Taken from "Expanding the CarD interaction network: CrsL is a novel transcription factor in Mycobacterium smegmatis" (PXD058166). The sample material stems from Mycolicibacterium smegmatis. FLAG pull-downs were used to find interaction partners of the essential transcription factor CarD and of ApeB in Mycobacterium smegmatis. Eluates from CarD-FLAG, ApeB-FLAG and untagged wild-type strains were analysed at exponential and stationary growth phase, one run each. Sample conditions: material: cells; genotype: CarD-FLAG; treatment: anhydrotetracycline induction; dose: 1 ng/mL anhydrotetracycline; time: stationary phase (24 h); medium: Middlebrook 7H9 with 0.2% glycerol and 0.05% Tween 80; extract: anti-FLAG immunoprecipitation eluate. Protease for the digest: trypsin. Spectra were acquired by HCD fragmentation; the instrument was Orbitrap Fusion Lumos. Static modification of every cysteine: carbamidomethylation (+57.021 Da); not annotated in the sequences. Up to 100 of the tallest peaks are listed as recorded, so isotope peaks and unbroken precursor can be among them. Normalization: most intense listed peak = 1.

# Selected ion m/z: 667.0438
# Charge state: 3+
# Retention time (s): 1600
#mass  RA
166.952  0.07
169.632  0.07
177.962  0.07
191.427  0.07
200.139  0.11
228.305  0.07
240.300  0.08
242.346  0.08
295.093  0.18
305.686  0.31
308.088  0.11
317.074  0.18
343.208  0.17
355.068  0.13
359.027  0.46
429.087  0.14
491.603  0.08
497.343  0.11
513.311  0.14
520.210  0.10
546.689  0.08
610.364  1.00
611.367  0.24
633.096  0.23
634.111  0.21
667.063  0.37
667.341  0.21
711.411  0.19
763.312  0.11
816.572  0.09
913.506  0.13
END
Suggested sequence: AKVVVLSSNSTTTTPAVPAR
Confidence: 90%
Modified residues: none; Intensity explained: 43%; Bond coverage: 7 of 19; Measured neutral mass: 1998.110 Da
Fragment annotation:
- y3, 343.21
- y5, 513.31
- y6, 610.36
- y6++, 305.69
- y7, 711.41
- y9, 913.51
- b2, 200.14
- b5, 497.34
- y6 13C, 611.37